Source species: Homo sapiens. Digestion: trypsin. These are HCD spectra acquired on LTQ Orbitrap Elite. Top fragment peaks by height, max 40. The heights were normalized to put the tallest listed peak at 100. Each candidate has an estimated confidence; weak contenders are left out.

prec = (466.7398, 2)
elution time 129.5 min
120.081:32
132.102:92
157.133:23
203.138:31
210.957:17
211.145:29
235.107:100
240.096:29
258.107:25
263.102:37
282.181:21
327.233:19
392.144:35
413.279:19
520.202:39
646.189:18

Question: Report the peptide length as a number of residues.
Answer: It contains 8 residues.

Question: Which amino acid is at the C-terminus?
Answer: L/I = leucine or isoleucine.

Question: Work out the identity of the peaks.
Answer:
- y1, 132.102
- y2, 203.138
- y4, 413.279
- b2, 263.102
- b3, 392.144
- b4, 520.202
- a2, 235.107
- int(PL), 211.145
- int(EQ-H2O), 240.096
- int(EQ), 258.107
- int(PLA), 282.181
- F immonium, 120.081

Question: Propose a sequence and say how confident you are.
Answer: DFEQPLAI - very high

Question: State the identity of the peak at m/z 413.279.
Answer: You are looking at y4 at m/z 413.279, which corresponds to the last 4 residues (PLAI), charge 1+.

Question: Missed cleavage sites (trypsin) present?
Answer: None present.

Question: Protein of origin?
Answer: PDZ and LIM domain protein 1 (PDLIM1, O00151), residues 23 to 30.

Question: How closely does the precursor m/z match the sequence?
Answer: Using the theoretical m/z of 466.7398, one obtains an error of -0.1 ppm.